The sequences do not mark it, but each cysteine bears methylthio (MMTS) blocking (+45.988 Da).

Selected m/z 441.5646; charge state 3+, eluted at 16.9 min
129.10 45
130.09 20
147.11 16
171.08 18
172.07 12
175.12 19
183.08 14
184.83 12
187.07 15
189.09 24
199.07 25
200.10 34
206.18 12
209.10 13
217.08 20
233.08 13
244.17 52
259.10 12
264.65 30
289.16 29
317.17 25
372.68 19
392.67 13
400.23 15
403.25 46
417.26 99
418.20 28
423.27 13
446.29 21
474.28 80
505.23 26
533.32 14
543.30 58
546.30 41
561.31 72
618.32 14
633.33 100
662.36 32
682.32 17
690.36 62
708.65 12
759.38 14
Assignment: RVFASESEGGRK - almost certain, 99%
Mods: none; Elemental formula: C55H91N19O19; Calculated mass: 1321.6739 Da; Precursor mass error: -1.4 ppm; Share of listed intensity explained: 71%; Cleavages seen: 7 of 11; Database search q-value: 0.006; Precursor neutral mass: 1321.672 Da; Residues the ladder does not order: R1-F3, G9-R11
Peak labels:
- 129.10: y(1)-H2O
- 130.09: y(1)-NH3
- 147.11: y(1)
- 187.07: internal-EG
- 189.09: internal-SE-CO
- 199.07: internal-SE-H2O
- 217.08: internal-SE
- 264.65: y(5)-H2O 2+
- 317.17: y(6) 2+
- 372.68: y(7)-H2O 2+
- 400.23: y(4)-NH3
- 403.25: b(3)
- 417.26: y(4)
- 446.29: a(4)
- 474.28: b(4)
- 533.32: a(5)
- 543.30: b(5)-H2O
- 546.30: y(5)
- 561.31: b(5)
- 633.33: y(6)
- 662.36: a(6)
- 690.36: b(6)
- 759.38: b(7)-H2O

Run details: Sampled organism(s): Marchantia polymorpha. Proteolytic enzyme: trypsin. These are HCD spectra acquired on Orbitrap Exploris 480.